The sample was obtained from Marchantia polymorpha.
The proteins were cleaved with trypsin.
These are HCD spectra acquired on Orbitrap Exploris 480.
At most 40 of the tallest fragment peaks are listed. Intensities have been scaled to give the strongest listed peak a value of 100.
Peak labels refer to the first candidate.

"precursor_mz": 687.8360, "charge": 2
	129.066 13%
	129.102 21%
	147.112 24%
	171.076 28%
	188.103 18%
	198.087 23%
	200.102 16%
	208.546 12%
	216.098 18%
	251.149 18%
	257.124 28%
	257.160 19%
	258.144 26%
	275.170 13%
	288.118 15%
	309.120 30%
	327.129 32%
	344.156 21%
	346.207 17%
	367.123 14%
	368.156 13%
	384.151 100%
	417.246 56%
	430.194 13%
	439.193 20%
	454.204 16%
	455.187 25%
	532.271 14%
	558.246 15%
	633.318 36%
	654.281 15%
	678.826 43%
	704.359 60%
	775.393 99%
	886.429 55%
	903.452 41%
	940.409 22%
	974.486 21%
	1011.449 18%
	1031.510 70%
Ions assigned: 147.112 y1 +K, 275.170 y2 +Q, 346.207 y3 +A, 417.246 y4 +A, 532.271 y5 +D, 633.318 y6 +T, 704.359 y7 +A, 775.393 y8 +A, 903.452 y9 +Q, 974.486 y10 +A, 1031.510 y11 +G, 216.098 b2 +QS, 344.156 b3 +Q, 129.102 y1-H2O, 257.160 y2-H2O, 258.144 y2-NH3, 886.429 y9-NH3, 198.087 b2-H2O, 327.129 b3-NH3, 384.151 b4-NH3, 454.204 b5-H2O, 455.187 b5-NH3, 654.281 b7-NH3, 940.409 b10-H2O, 1011.449 b11-H2O, 188.103 a2, 678.826 precursor-H2O^2+, 129.066 GA internal, 200.102 AQ internal, 257.124 QGA internal, 288.118 ATD internal
Proposed sequence: QSQGAQAATDAAQK
Probability: 0.90
Mods: none
Calculated mass: 1373.6535 Da
Error: +2.9 ppm
Bond coverage: 12 of 13
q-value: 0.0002
Observed mass: 1373.657 Da
Order taken from the database: Q1-S2